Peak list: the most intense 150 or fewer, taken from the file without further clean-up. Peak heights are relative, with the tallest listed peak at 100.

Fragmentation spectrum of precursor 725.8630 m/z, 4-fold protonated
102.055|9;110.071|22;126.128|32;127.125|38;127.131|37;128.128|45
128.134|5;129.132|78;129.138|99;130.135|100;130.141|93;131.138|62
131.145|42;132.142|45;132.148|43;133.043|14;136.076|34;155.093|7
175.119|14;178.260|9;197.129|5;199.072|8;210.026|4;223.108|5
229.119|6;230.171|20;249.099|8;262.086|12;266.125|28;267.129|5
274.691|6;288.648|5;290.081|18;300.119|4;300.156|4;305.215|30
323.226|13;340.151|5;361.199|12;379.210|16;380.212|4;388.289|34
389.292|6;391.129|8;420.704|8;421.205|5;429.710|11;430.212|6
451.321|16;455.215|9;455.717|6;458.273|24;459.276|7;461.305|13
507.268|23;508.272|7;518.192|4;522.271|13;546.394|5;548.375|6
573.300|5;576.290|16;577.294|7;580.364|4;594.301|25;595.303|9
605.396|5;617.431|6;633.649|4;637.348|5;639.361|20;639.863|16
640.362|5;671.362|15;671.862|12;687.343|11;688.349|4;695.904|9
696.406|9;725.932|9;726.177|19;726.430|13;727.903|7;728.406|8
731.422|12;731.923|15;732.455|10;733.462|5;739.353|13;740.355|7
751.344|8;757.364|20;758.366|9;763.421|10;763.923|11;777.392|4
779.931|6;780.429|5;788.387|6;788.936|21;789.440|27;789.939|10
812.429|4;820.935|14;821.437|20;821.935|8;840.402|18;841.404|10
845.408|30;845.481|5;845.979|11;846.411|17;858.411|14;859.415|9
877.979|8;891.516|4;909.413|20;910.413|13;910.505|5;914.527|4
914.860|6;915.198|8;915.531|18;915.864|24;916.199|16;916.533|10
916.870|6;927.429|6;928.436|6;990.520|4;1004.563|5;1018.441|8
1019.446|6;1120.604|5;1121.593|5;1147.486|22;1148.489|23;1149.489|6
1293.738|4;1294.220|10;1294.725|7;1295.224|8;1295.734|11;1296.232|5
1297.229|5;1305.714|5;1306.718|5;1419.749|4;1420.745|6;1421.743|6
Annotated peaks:
  175.119 y_1
  522.271 y_4
  751.344 y_6
  909.413 y_8
  671.362 y_9^2+
  727.903 y_10^2+
  763.421 y_11^2+
  820.935 y_12^2+
  266.125 b_2
  379.210 b_3
  507.268 b_4
  594.301 b_5
  757.364 b_6
  858.411 b_7
  429.710 b_7^2+
  1018.441 b_8
  1147.486 b_9
  458.273 y_4-64
  573.300 y_5-64
  687.343 y_6-64
  788.387 y_7-64
  845.408 y_8-64
  639.361 y_9-64^2+
  695.904 y_10-64^2+
  731.422 y_11-64^2+
  788.936 y_12-64^2+
  812.429 y_12-17^2+
  249.099 b_2-17
  361.199 b_3-18
  576.290 b_5-18
  288.648 b_5-18^2+
  739.353 b_6-18
  840.402 b_7-18
  420.704 b_7-18^2+
  300.156 IDA internal
  391.129 TC(+57.02)E internal
  518.192 C(+57.02)EID internal
  617.431 ALK(+304.21) internal
  732.455 DALK(+304.21) internal
  102.055 Imm-E
  110.071 Imm-H
  133.043 Imm-C(cam)
  136.076 Imm-Y
  305.215 cleaved tag
  126.128 tag reporter
  127.125 tag reporter
  127.131 tag reporter
  128.128 tag reporter
  128.134 tag reporter
  129.132 tag reporter
  129.138 tag reporter
  130.135 tag reporter
  130.141 tag reporter
  131.138 tag reporter
  131.145 tag reporter
  132.142 tag reporter
  132.148 tag reporter
  267.129 b_2 iso1
  380.212 b_3 iso1
  421.205 b_7-18^2+ iso1
  430.212 b_7^2+ iso1
  459.276 y_4-64 iso1
  508.272 b_4 iso1
  577.294 b_5-18 iso1
  595.303 b_5 iso1
  639.863 y_9-64^2+ iso1
  640.362 y_9-64^2+ iso2
  671.862 y_9^2+ iso1
  688.349 y_6-64 iso1
  696.406 y_10-64^2+ iso1
  728.406 y_10^2+ iso1
  731.923 y_11-64^2+ iso1
  733.462 DALK(+304.21) internal iso1
  740.355 b_6-18 iso1
  758.366 b_6 iso1
  763.923 y_11^2+ iso1
  789.440 y_12-64^2+ iso1
  789.939 y_12-64^2+ iso2
  821.437 y_12^2+ iso1
  821.935 y_12^2+ iso2
  841.404 b_7-18 iso1
  846.411 y_8-64 iso1
  859.415 b_7 iso1
  910.413 y_8 iso1
  1019.446 b_8 iso1
  1148.489 b_9 iso1
  1149.489 b_9 iso2
Top candidate: HQIQSYTC(+57.02)EIDALK(+304.21)GTNDSLM(+15.99)R
Confidence: near certain
Elemental formula: C115[13C]7H199N33[15N]2O42S2
Theoretical neutral mass: 2899.4129 Da
Precursor mass error: +3.4 ppm
Share of listed intensity explained: 76%
Bond coverage: 16 of 21
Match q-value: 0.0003
Order not fixed by the main ion series: H1-Q2, G15-T16, N17-D18, S19-M21

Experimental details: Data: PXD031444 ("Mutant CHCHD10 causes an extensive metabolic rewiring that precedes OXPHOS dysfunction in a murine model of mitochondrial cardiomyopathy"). The biological material was derived from Mus musculus. Recorded for this sample: material: heart. Protein cleavage by trypsin. Instrument used: Orbitrap Fusion Lumos. Fragmentation used: HCD.